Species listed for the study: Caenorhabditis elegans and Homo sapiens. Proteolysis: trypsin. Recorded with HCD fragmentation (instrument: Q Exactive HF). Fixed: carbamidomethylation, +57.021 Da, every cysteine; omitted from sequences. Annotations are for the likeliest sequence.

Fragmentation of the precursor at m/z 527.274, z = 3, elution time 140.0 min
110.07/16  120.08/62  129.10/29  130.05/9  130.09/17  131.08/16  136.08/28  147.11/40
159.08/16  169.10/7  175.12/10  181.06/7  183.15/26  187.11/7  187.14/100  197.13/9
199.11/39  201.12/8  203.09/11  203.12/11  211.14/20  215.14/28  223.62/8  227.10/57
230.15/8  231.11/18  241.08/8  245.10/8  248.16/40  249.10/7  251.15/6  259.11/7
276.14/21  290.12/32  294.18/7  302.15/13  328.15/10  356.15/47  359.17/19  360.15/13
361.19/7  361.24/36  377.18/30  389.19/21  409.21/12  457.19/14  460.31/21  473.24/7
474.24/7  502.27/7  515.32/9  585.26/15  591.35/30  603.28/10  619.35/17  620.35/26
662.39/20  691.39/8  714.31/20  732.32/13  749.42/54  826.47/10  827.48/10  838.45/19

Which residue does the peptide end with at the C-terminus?
That is lysine (K).

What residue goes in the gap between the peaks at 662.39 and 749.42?
Peak-to-peak difference 87.03; matches serine (S), residue mass 87.03.

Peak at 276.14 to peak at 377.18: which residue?
Gap of 101.04 observed, consistent with residue mass 101.05 for threonine (T).

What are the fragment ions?
immonium F: 120.08
y_1-H2O: 129.10
y_1-NH3: 130.09
y_1: 147.11
y_2-H2O: 230.15
y_2: 248.16
b_2-NH3: 259.11
b_2: 276.14
internal SAM: 290.12
internal AMV: 302.15
internal TPE: 328.15
internal PEE: 356.15
b_3-H2O: 359.17
b_3-NH3: 360.15
y_3: 361.24
b_3: 377.18
internal VSAM: 389.19
internal TPEE: 457.19
y_4: 460.31
b_4: 474.24
b_5-H2O: 585.26
y_5: 591.35
b_5: 603.28
y_6: 662.39
b_6-H2O: 714.31
b_6: 732.32
y_7: 749.42

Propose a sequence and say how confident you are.
1. QFTPEEVSAMVLTK, probability 0.99